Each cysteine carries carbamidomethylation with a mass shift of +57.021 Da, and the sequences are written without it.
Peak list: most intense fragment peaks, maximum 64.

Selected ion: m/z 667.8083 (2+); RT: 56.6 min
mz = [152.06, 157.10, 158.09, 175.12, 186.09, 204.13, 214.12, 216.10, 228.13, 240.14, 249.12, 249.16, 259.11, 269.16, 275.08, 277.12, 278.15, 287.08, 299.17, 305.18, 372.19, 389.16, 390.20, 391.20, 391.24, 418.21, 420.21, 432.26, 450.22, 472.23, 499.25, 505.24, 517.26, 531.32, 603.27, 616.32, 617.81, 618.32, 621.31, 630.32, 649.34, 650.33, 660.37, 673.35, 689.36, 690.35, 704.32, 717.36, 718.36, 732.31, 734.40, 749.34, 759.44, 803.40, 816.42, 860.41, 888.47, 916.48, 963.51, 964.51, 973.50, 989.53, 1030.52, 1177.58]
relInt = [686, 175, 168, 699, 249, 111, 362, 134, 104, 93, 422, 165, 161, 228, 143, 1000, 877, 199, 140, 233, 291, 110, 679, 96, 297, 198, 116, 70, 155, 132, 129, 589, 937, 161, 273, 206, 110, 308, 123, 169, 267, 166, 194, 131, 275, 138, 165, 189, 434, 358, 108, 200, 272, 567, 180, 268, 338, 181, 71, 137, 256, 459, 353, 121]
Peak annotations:
- y1, 175.12
- y4, 418.21
- y5, 505.24
- y6, 618.32
- y7, 689.36
- y8, 803.40
- y9, 916.48
- y10, 973.50
- y11, 1030.52
- y1-NH3, 158.09
- b3-H2O, 287.08
- SGA internal, 216.10
- GGL internal, 228.13
- CGG internal, 275.08
- LNA internal, 299.17
First choice: GSCGGLNAISGADR (prob. 99%)
PTMs: only the fixed ones
Chemical formula: C51H87N19O21S
Matched intensity: 25%
Bond coverage: 9 of 13
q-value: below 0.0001
Protein match: (Na+)-NQR maturation NqrM (SPOA0037, Q5LLK0)
Residues: 31-44
Neutral mass: 1333.602 Da
Order taken from the database: G1-C3, G11-D13

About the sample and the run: The study's record names Alteromonas macleodii and Ruegeria pomeroyi DSS-3. Protein extracts, tryptic digest; trap and C18 Reprosil-Gold nanoLC column, 190 min formic acid/acetonitrile gradient; Orbitrap Fusion, orbitrap MS1 at 240000 resolution, data-dependent ion-trap MS/MS, label-free. Conditions of this sample: strain: DSS-3; material: cells; medium: glucose + acetate. Proteins were digested with trypsin. Spectrometer: Orbitrap Fusion.